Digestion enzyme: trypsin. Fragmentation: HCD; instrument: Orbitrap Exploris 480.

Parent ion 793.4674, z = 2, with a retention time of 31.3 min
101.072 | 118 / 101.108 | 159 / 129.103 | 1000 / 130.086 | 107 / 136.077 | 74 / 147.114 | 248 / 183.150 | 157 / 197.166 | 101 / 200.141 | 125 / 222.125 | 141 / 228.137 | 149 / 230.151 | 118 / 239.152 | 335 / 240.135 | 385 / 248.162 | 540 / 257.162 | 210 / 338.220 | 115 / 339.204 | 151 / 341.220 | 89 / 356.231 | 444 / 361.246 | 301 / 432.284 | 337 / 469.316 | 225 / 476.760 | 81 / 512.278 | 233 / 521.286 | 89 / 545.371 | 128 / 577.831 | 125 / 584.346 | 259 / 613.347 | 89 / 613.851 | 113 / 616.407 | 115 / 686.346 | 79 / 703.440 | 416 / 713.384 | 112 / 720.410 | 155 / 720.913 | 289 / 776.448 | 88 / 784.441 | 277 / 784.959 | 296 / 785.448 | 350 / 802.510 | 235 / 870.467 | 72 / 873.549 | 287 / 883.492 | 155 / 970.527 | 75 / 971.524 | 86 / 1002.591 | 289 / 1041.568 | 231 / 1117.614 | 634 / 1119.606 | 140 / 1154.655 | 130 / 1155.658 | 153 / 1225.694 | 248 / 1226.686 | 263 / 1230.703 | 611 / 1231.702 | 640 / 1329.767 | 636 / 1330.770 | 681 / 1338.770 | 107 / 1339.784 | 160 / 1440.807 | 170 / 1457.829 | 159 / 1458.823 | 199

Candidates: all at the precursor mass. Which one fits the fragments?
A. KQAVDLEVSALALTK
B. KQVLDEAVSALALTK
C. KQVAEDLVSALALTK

Option B, KQVLDEAVSALALTK. Matched b and y ions per candidate: 21 for A, 29 for B and 23 for C.

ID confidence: 0.99
Fragment annotation:
  101.072 immonium Q
  101.108 a1
  129.103 y1-H2O
  130.086 y1-NH3
  147.114 y1
  200.141 int(QV-CO)
  228.137 int(QV)
  230.151 y2-H2O
  239.152 b2-H2O
  240.135 b2-NH3
  248.162 y2
  257.162 b2
  338.220 b3-H2O
  339.204 b3-NH3
  341.220 int(QVL)
  356.231 b3
  361.246 y3
  432.284 y4
  469.316 b4
  476.760 b9-H2O++
  512.278 b10-H2O++
  521.286 b10++
  545.371 y5
  577.831 b11++
  584.346 b5
  613.347 b12++
  613.851 b12++ iso1
  616.407 y6
  703.440 y7
  713.384 b6
  720.410 b14++
  720.913 y14-NH3++
  784.959 parent-NH3++
  802.510 y8
  873.549 y9
  883.492 b8
  970.527 b9
  971.524 b9 iso1
  1002.591 y10
  1041.568 b10
  1117.614 y11
  1154.655 b11
  1155.658 b11 iso1
  1225.694 b12
  1230.703 y12
  1231.702 y12 iso1
  1329.767 y13
  1330.770 y13 iso1
  1338.770 b13
  1339.784 b13 iso1
  1440.807 y14-NH3
  1457.829 y14
  1458.823 y14 iso1